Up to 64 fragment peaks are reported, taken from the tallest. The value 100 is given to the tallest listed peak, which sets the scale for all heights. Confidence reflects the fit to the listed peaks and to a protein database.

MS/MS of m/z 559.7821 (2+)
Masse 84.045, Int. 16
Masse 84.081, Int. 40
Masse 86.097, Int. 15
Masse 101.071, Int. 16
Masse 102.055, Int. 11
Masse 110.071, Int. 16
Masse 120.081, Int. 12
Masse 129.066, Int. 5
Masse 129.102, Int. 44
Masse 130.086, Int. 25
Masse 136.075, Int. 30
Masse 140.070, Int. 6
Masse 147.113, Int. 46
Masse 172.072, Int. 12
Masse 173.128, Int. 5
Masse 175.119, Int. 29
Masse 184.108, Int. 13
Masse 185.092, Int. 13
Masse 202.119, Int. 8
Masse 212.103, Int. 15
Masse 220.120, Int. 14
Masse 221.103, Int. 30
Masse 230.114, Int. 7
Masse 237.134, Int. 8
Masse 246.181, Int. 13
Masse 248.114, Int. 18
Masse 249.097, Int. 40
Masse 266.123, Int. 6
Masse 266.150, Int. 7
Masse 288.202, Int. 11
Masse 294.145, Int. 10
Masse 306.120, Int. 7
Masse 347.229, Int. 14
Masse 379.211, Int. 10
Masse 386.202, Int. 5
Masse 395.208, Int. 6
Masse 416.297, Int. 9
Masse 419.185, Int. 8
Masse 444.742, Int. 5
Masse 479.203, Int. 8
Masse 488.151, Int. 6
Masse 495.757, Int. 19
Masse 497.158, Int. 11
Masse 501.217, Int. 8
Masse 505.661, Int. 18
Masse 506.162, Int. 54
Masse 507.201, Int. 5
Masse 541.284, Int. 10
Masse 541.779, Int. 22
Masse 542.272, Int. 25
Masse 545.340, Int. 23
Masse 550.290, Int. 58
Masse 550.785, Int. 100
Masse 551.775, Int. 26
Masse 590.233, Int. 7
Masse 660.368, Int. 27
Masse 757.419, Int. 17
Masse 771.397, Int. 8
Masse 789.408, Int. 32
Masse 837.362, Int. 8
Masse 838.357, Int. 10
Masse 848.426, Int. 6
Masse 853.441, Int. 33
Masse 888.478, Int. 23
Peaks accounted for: y1 +K (147.113); y2 +V (246.181); y3 +T (347.229); y8 (853.441); y9(2+) +H (495.757); b2 +QH (266.123); y1-H2O (129.102); y1-NH3 (130.086); b2-H2O (248.114); b2-NH3 (249.097); b3-NH3 (306.120); a1 (101.071); imm Q-NH3 (84.045); imm K-NH3 (84.081); imm H (110.071); imm F (120.081)
Best hit: QHGSNTFTVK, probability 0.99
Calculated mass: 1117.5516 Da; Precursor error: -1.8 ppm; Explained intensity: 31%; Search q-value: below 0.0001; Source protein: Myc box-dependent-interacting protein 1 (BIN1, O00499); Position in protein: 273-282
Another precursor seems to contribute: QTVEDEKLR, charge 2, m/z 559.30; its peaks: y1 (175.119); b2 (230.114); y2 (288.202); y3 (416.297); y4 (545.340); y5 (660.368); y6 (789.408); y7 (888.478)

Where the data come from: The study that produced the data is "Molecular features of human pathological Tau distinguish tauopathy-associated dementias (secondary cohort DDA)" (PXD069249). The material is from Homo sapiens. Pathological Tau was isolated from post-mortem brain tissue of people with different tauopathies to find disease-specific molecular features. This subset compares progressive supranuclear palsy, corticobasal degeneration and Pick's disease in one brain region (Brodmann area 39). Sample details: material: brain tissue, Brodmann area 39; extract: sarkosyl-insoluble fraction; clinical group: Pick's disease. The peptides result from digestion with trypsin. Note that the data were acquired on Q Exactive HF with HCD fragmentation.